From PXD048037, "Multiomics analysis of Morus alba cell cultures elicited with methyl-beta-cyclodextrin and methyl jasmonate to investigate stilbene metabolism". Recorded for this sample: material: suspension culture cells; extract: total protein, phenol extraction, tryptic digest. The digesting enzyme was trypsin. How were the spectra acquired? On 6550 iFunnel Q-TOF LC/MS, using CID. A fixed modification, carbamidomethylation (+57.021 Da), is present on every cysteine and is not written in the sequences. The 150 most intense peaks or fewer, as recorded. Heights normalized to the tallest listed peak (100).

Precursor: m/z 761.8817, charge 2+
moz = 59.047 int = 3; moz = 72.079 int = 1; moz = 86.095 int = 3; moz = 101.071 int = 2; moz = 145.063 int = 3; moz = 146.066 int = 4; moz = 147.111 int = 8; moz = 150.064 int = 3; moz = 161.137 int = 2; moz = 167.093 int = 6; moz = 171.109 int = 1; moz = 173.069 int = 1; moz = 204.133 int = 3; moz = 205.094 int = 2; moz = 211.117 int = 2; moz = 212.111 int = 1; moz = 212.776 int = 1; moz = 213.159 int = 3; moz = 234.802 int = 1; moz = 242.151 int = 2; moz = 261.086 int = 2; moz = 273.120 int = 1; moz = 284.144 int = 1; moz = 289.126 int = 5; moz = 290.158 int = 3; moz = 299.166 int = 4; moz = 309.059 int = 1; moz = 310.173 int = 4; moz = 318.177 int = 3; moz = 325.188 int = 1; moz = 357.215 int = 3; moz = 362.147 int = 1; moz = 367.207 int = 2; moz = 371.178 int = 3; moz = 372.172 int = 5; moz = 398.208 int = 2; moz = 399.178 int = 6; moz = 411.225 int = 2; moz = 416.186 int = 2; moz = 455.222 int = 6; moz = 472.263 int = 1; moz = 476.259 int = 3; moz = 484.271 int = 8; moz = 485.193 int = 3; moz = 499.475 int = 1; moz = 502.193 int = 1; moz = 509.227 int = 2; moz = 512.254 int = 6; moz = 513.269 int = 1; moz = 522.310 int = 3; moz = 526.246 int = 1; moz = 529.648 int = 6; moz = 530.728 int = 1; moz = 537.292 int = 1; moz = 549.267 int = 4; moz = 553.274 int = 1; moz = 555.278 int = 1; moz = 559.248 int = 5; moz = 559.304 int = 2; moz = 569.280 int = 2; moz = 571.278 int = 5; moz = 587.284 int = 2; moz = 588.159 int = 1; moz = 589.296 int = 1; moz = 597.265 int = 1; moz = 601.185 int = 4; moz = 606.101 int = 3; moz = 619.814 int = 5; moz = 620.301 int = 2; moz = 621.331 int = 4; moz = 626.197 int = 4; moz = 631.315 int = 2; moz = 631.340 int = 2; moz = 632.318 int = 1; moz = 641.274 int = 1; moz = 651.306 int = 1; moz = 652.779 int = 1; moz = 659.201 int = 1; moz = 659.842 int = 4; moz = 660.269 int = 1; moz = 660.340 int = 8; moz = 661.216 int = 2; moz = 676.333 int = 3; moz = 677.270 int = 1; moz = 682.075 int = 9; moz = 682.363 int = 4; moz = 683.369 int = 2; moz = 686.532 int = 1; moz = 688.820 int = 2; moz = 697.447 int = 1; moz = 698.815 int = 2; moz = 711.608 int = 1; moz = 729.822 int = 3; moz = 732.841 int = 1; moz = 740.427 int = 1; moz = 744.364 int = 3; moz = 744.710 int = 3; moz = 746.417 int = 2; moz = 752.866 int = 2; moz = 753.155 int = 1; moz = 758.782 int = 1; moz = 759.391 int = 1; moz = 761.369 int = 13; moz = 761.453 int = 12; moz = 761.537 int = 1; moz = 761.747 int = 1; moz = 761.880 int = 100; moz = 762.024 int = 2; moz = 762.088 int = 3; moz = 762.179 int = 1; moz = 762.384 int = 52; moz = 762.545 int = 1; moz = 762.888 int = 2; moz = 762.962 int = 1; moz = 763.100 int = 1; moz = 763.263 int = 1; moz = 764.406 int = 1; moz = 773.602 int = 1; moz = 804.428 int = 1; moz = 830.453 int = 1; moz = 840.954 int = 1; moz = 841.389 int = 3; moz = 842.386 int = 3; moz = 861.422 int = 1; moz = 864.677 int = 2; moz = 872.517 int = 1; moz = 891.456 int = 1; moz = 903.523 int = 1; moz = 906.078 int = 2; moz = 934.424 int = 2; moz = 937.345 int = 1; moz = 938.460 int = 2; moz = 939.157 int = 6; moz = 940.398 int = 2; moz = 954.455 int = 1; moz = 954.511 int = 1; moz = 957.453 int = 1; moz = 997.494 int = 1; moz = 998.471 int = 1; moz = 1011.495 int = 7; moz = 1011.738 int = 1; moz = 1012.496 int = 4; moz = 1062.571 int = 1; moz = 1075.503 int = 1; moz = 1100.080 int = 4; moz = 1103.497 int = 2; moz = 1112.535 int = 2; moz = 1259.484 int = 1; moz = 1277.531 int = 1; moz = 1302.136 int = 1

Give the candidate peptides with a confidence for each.
GFGHIGITVDDTYK
Est. probability: 99%

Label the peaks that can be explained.
72.079: immonium V
86.095: immonium L/I
147.111: y1+
205.094: b2+
310.173: y2+
371.178: a4+
399.178: b4+
411.225: y3+
509.227: y4-NH3+
512.254: b5+
526.246: y4+
569.280: b6+
631.315: y11++
641.274: y5+
651.306: y12-NH3++
659.842: y12++
682.363: b7+
683.369: b7+ 13C
688.820: b13++
752.866: prec-H2O++
761.880: prec++
841.389: y7+
842.386: y7+ 13C
954.455: y8+
997.494: b10+
1011.495: y9+
1012.496: y9+ 13C
1112.535: b11+

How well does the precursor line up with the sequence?
A theoretical m/z of 761.8805 puts the error at +1.6 ppm.